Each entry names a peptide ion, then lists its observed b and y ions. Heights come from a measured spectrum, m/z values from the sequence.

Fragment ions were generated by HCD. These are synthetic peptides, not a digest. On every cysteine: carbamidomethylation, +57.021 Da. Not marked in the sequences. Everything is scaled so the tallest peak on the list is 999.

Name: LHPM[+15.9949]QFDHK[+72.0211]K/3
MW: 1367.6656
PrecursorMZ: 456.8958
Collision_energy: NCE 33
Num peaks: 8
147.113 256 y(1)
251.150 999 b(2)
347.229 382 y(2)
484.288 315 y(3)
559.769 266 y(8)^2
599.315 157 y(4)
746.383 204 y(5)
874.442 195 y(6)

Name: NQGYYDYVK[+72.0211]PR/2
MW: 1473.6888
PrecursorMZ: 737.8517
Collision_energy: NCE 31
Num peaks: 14
175.119 999 y(1)
243.109 572 b(2)
300.130 444 b(3)
463.194 59 b(4)
571.356 186 y(4)
588.290 7 y(8)^2
734.420 286 y(5)
741.284 48 b(6)
849.446 369 y(6)
1012.510 201 y(7)
1175.573 48 y(8)
1203.532 179 b(9)
1232.595 661 y(9)
1300.584 7 b(10)

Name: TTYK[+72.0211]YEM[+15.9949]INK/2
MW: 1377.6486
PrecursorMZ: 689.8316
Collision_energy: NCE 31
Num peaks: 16
147.113 412 y(1)
203.103 471 b(2)
261.156 490 y(2)
374.240 165 y(3)
407.194 12 y(6)^2
507.252 43 y(7)^2
521.275 301 y(4)
566.282 70 b(4)
588.784 134 y(8)^2
639.308 7 y(9)^2
650.318 486 y(5)
729.345 6 b(5)
813.381 999 y(6)
1013.497 585 y(7)
1118.507 3 b(8)
1176.561 312 y(8)

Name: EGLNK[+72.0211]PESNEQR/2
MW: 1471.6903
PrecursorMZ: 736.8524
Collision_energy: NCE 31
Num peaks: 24
175.119 110 y(1)
187.071 77 b(2)
300.155 34 b(3)
303.178 79 y(2)
356.187 1 b(6)^2
414.198 61 b(4)
430.199 60 y(7)^2
432.220 29 y(3)
521.246 7 b(9)^2
530.257 80 y(8)^2
546.263 29 y(4)
585.767 1 b(10)^2
614.314 91 b(5)
633.295 92 y(5)
672.331 12 y(11)^2
762.338 46 y(6)
840.410 10 b(7)
859.390 999 y(7)
927.442 5 b(8)
1041.485 11 b(9)
1059.506 76 y(8)
1170.527 2 b(10)
1173.549 51 y(9)
1286.634 2 y(10)

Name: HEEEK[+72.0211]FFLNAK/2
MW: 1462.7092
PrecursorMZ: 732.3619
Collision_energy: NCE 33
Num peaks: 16
147.113 999 y(1)
218.150 418 y(2)
267.109 312 b(2)
332.193 278 y(3)
436.693 103 b(6)^2
445.277 217 y(4)
525.194 101 b(4)
592.345 80 y(5)
725.310 248 b(5)
739.414 101 y(6)
872.378 403 b(6)
1019.447 363 b(7)
1132.531 99 b(8)
1197.615 190 y(9)
1246.574 144 b(9)
1326.658 132 y(10)

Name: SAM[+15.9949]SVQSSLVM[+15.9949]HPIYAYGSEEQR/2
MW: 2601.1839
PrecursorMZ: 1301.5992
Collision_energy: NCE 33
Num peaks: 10
175.119 65 y(1)
303.178 131 y(2)
432.220 49 y(3)
705.316 112 y(6)
868.380 189 y(7)
939.417 176 y(8)
1102.480 206 y(9)
1312.617 999 y(11)
1449.676 293 y(12)
1596.711 44 y(13)

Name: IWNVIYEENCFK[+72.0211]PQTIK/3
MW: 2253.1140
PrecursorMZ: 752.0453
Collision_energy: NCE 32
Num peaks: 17
147.113 168 y(1)
260.197 81 y(2)
293.682 94 y(5)^2
300.171 266 b(2)
361.245 120 y(3)
393.740 44 y(6)^2
414.214 232 b(3)
489.303 12 y(4)
513.282 271 b(4)
586.356 999 y(5)
626.366 49 b(5)
733.353 5 y(11)^2
786.472 256 y(6)
789.429 28 b(6)
918.472 38 b(7)
933.540 177 y(7)
1161.557 17 b(9)